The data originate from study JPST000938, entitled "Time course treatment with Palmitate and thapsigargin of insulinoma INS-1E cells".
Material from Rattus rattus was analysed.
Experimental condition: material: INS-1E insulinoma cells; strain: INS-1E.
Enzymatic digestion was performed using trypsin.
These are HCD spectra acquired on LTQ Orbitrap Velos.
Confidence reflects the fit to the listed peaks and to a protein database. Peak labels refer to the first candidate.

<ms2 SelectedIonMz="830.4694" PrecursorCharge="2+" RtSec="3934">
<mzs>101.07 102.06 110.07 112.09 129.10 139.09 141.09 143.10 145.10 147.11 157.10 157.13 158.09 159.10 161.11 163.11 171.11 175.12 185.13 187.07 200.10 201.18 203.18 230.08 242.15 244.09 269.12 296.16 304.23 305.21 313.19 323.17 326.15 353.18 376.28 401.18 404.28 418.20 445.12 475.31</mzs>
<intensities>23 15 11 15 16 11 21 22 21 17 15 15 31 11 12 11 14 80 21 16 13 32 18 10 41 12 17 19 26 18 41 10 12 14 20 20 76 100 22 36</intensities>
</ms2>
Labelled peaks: y1 (175.12) | y4 (418.20) | b1 (404.28) | b2 (475.31) | y1-NH3 (158.09) | y4-NH3 (401.18) | a1 (376.28) | internal DGG (230.08) | internal ALG (242.15) | internal ADG (244.09) | internal ALQ (313.19) | imm. Q (101.07) | imm. E (102.06) | imm. R-NH3 (112.09) | whole tag (305.21)
Possible identities:
1. (itraq8)-VALQALGVADGGER, 0.90
Modified residues: an iTRAQ 8-plex tag on the N-terminus
Chemical formula: C64[13C]7H122N21[15N]O23
Calculated mass: 1658.9258 Da
Precursor mass error: -1.0 ppm
Matched intensity: 56%
Cleavages seen: 4 of 13
Protein match: Phosphatidylinositol 3-kinase regulatory subunit beta (Pik3r2, Q63788)
Location: 36-49